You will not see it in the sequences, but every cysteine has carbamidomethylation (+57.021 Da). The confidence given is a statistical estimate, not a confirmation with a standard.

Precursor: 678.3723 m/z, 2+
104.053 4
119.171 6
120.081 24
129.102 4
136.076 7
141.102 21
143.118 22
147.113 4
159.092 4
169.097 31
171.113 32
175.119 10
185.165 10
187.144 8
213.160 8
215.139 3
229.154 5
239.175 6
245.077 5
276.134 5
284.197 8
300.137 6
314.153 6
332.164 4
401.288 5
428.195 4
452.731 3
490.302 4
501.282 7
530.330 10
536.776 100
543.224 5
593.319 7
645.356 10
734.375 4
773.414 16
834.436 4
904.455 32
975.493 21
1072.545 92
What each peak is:
mz,ion
175.119,y1
401.288,y3
530.330,y4
645.356,y5
773.414,y6
904.455,y7
452.731,y7^2
975.493,y8
1072.545,y9
536.776,y9^2
593.319,y10^2
171.113,b2
284.197,b3
143.118,a2
141.102,int. PA-28
169.097,int. PA
245.077,int. DE
300.137,int. PAM
428.195,int. PAMQ
543.224,int. PAMQD
104.053,Imm-M
Suggested sequence: GIIPAMQDELLR (0.99)
Calculated monoisotopic mass: 1354.7279 Da | Explained intensity: 78% | Bond coverage: 9 of 11 | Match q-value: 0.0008

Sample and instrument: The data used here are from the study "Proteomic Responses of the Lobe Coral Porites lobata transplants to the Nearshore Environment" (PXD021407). The sample comes from Porites lobata. Conditions of this sample: material: coral fragment; extract: host S9 post-mitochondrial protein fraction, tryptic digest. Digestion of the proteins employed trypsin. Mass spectrometer: Q Exactive. Fragmentation method: HCD.